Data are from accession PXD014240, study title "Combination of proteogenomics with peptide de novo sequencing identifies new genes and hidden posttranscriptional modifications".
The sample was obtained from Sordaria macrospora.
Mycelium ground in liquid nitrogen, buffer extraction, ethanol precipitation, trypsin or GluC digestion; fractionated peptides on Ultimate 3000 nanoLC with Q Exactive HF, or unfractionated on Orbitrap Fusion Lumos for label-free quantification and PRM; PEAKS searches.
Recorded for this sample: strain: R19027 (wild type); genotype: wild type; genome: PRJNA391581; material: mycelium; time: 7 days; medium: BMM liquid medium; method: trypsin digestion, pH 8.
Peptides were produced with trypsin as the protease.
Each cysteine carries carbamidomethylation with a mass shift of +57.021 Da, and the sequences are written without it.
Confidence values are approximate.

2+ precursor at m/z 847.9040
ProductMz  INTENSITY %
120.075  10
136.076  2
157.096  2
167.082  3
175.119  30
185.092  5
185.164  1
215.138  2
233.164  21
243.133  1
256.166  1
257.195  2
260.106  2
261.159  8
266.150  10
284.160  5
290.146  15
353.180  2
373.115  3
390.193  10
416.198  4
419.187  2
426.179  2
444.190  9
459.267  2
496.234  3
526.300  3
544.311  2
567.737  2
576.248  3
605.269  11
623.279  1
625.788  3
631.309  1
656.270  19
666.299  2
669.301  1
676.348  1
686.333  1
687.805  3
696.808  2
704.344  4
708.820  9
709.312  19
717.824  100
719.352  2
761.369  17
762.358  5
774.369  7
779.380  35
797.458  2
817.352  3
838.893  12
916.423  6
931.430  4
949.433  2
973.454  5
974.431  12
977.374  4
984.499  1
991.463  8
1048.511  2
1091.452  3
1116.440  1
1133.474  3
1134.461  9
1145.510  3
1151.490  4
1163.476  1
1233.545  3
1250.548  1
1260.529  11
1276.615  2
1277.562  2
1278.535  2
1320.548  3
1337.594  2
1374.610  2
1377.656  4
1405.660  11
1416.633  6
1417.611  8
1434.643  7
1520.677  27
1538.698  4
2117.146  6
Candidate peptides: {"FLPSVCPDFGREDR": "very strong"}
Modifications: only the fixed ones
Calculated mass: 1693.7882 Da
Bond coverage: 10 of 13
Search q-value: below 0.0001
Source protein: Chorismate mutase (SMACR_04794, A0A8S9A422)
Taxon: Sordaria macrospora
Neutral mass: 1693.793 Da
Residues the ladder does not order: P7-D8, F9-R11
Peak annotations: 157.096: PS-CO internal; 167.082: PS-H2O internal; 175.119: y1; 185.092: PS internal; 233.164: a2; 260.106: VC internal; 261.159: b2; 266.150: PSV-H2O internal; 284.160: PSV internal; 290.146: y2; 373.115: CPD internal; 419.187: y3; 444.190: PSVC internal; 496.234: y8^2; 526.300: b5-H2O; 544.311: b5; 567.737: y9-NH3^2; 576.248: y9^2; 625.788: y10^2; 656.270: PSVCPD internal; 669.301: y11^2; 676.348: a6; 686.333: b6-H2O; 704.344: b6; 708.820: y12-H2O^2; 709.312: y12-NH3^2; 717.824: y12^2; 761.369: y6-H2O; 762.358: y6-NH3; 774.369: y13^2; 779.380: y6; 838.893: precursor-H2O^2; 916.423: b8; 973.454: y8-H2O; 974.431: y8-NH3; 991.463: y8; 1133.474: y9-H2O; 1134.461: y9-NH3; 1151.490: y9; 1233.545: y10-NH3; 1250.548: y10; 1276.615: b11; 1337.594: y11; 1377.656: a12; 1405.660: b12; 1416.633: y12-H2O; 1417.611: y12-NH3; 1434.643: y12; 1520.677: b13